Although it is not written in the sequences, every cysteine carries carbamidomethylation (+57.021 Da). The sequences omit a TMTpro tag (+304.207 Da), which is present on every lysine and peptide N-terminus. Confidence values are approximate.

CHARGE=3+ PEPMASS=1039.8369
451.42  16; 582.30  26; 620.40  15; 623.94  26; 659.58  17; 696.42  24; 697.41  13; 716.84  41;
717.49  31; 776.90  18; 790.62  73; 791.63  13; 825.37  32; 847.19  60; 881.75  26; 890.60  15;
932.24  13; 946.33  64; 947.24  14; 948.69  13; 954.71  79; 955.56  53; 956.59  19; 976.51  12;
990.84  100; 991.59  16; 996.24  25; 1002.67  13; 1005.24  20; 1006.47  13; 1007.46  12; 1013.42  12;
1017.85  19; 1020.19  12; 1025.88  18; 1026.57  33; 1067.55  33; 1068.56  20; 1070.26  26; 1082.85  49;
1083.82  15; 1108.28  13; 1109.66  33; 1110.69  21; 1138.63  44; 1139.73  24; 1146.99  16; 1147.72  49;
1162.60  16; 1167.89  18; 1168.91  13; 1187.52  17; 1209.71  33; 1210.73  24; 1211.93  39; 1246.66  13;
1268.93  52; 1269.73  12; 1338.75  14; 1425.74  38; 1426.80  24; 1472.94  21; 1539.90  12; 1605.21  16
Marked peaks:
582.30,y4
696.42,y5
825.37,y6
954.71,y7
1067.55,y8
1138.63,y9
1209.71,y10
1338.75,y11
1425.74,y12
1005.24,y17++
620.40,b3
1109.66,b6
1246.66,b7
623.94,b7++
659.58,b8++
716.84,b9++
790.62,b10++
847.19,b11++
890.60,b12++
990.84,b14++
1025.88,b15++
1082.85,b16++
1146.99,b17++
1211.93,b18++
1268.93,b19++
996.24,y17-H2O++
881.75,b12-H2O++
946.33,b5 or b13-H2O++
697.41,y5 iso1
955.56,y7 iso1
1068.56,y8 iso1
1110.69,b6 iso1
1139.73,y9 iso1
1210.73,y10 iso1
1426.80,y12 iso1
What it could be:
1) LSDYYYHADFLSEAALEENPYFR, near certain, 99%
Mods: only the fixed ones
Calculated mass: 3116.4728 Da
Precursor error: +5.1 ppm
Cleavages seen: 15 of 22
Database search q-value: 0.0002
Measured neutral mass: 3116.489 Da
Order taken from the database: L1-D3, P20-R23

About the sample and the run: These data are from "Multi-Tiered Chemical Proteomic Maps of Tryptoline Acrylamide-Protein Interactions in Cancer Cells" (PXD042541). The sample material stems from Homo sapiens. Human cancer cells treated with alkynylated stereoprobes; labelled proteins enriched and analysed by multiplexed chemoproteomic LC-MS/MS on Orbitrap Fusion/Eclipse. Experimental condition: strain: Ramos; material: cells. Protease: trypsin. Spectra were acquired by CID fragmentation. The fragment scans are low resolution (about ±0.5 m/z).